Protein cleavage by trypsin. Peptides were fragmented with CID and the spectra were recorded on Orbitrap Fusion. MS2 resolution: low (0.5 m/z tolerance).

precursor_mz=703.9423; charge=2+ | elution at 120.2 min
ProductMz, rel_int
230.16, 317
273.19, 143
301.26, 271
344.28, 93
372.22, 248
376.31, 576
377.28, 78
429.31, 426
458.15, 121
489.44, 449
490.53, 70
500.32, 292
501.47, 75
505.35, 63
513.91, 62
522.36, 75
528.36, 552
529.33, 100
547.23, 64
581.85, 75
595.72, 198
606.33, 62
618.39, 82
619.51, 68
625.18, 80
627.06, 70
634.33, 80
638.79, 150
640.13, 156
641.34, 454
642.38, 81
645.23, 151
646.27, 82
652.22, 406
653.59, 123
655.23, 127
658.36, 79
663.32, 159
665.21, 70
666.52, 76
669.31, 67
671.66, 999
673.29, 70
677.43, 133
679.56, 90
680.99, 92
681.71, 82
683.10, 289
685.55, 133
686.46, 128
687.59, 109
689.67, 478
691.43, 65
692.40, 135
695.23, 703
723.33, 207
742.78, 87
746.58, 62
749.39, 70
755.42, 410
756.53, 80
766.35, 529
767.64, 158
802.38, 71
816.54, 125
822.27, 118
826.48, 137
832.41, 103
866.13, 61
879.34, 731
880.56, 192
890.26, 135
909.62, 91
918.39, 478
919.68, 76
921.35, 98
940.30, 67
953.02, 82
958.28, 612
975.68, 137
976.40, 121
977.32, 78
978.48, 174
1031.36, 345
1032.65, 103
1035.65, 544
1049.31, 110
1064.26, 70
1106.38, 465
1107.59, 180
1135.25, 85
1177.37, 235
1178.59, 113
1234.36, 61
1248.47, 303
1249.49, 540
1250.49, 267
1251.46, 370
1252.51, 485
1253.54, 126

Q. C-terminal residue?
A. Lysine, K.

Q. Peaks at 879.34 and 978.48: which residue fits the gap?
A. A difference of 99.14 is observed; it matches valine (V), residue mass 99.07.

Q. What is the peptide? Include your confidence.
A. [TMT6plex]-AAGVLNYLK[TMT6plex] - very strong, 99%

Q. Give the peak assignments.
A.
- 879.34: y5+
- 695.23: precursor-H2O++
- 376.31: y1+
- 528.36: b4+
- 1035.65: y7+
- 766.35: y4+
- 918.39: b7+
- 1106.38: y8+
- 641.34: b5+
- 489.44: y2+
- 429.31: b3+
- 755.42: b6+
- 652.22: y3+
- 1031.36: b8+
- 301.26: b1+
- 372.22: b2+
- 978.48: y6+
- 273.19: a1+
- 529.33: b4+ M+1
- 344.28: a2+
- 642.38: b5+ M+1
- 634.33: y3-H2O+
- 756.53: b6+ M+1
- 377.28: y1+ M+1
- 749.39: y4-NH3+
- 490.53: y2+ M+1